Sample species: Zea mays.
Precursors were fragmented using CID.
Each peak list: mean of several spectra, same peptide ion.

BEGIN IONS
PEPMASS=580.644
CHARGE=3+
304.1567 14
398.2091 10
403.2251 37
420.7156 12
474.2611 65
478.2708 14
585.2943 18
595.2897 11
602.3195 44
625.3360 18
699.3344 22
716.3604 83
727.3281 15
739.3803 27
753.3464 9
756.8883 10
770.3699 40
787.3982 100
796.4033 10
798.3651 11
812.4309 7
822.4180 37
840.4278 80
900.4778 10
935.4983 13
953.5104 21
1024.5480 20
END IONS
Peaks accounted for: 304.16 y2 | 403.23 y3 | 474.26 y4 | 602.32 y5 | 716.36 y6 | 787.40 y7 | 900.48 y8 | 756.89 y13²⁺ | 478.27 b4 | 625.34 b5 | 739.38 b6 | 840.43 b7 | 420.72 b7²⁺ | 953.51 b8 | 1024.55 b9 | 585.29 y5-NH3 | 699.33 y6-NH3 | 770.37 y7-NH3 | 822.42 b7-H2O | 935.50 b8-H2O | 812.43 a7 | 398.21 IHF internal
Top candidate: NIIHFNTLANQAVER [99%]
Elemental formula: C76H122N24O23
Share of listed intensity explained: 93%
From protein: V-type proton ATPase catalytic subunit A (P49087)